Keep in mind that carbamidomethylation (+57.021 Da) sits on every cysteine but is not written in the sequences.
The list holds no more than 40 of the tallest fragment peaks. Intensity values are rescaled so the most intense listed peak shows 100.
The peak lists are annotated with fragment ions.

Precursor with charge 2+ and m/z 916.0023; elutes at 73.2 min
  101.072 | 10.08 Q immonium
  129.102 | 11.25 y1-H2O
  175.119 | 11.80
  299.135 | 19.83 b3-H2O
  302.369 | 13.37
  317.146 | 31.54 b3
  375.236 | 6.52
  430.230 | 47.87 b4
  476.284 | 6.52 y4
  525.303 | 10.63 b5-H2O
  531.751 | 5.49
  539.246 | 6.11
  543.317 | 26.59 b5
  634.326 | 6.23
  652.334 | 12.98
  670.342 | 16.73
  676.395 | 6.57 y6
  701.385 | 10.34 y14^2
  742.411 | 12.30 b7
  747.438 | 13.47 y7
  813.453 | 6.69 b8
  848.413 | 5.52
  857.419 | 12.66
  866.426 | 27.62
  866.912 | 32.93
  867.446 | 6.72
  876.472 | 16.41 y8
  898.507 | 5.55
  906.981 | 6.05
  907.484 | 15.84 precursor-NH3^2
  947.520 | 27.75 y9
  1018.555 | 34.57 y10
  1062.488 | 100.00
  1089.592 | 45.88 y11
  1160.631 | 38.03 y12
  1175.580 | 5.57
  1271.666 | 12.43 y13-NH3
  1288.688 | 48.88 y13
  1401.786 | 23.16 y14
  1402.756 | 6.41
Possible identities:
1. STQLLQAAAAEASLNKSK, 99%
Mods: none
Chemical formula: C77H135N23O28
Bonds covered: 11 of 17
Taxon: Homo sapiens
Measured neutral mass: 1829.990 Da
Stretches of unproven order: S1-Q3, S13-L14, N15-K18

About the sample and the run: Sample species: Homo sapiens. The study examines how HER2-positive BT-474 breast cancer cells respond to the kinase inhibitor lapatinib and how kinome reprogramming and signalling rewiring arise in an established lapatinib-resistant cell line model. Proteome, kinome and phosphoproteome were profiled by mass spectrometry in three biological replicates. BT-474 cell lysates digested; full proteome fractionated by hydrophilic strong anion exchange (24 fractions) and phosphopeptides enriched and fractionated (4 fractions); LC-MS/MS on a Q Exactive. Recorded for this sample: material: cultured breast cancer cells. The digest was prepared with trypsin. Fragmentation = HCD.